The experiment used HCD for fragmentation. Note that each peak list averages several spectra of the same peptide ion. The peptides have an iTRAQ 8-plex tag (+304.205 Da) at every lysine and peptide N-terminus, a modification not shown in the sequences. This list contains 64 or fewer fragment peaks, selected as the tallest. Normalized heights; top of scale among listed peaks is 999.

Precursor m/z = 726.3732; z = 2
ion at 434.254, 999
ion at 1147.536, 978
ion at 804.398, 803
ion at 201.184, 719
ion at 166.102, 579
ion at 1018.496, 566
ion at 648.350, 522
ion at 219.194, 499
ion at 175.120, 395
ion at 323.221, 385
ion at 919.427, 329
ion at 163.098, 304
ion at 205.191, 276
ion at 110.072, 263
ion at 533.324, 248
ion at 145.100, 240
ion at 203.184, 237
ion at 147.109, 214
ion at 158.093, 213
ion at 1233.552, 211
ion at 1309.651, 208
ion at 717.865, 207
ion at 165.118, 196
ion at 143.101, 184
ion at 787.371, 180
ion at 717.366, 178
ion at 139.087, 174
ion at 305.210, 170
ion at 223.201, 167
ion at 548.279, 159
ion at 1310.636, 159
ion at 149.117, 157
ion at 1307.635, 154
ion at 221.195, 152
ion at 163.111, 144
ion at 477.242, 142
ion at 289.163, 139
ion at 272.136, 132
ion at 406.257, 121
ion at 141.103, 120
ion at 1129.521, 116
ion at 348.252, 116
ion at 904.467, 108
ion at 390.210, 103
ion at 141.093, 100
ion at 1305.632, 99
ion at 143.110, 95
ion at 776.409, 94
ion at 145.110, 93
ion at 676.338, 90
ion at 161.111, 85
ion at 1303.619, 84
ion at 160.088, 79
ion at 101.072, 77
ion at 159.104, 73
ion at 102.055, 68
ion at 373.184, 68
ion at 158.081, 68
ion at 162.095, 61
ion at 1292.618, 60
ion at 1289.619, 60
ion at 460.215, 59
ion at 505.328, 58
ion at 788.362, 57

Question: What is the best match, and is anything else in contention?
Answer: EVDQQASTGGR (prob. 0.99)

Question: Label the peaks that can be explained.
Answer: 101.072 -> imm(Q) | 102.055 -> imm(E) | 158.093 -> y1-NH3 | 175.120 -> y1 | 272.136 -> y3-NH3 | 289.163 -> y3 | 305.210 -> whole tag | 373.184 -> y4-NH3 | 390.210 -> y4 | 406.257 -> a1 | 434.254 -> b1 | 460.215 -> y9²⁺ | 477.242 -> y5 | 505.328 -> a2 | 533.324 -> b2 | 548.279 -> y6 | 648.350 -> b3 | 676.338 -> y7 | 717.366 -> parent-H2O²⁺ | 717.865 -> parent-NH3²⁺ | 776.409 -> b4 | 787.371 -> y8-NH3 | 788.362 -> y8-NH3+i | 804.398 -> y8 | 904.467 -> b5 | 919.427 -> y9 | 1018.496 -> y10

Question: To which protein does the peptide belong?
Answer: DNA-binding transcriptional dual regulator NagC (nagC, P0AF20), residues 64 to 74.

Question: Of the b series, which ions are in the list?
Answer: b1, b2, b3, b4 and b5.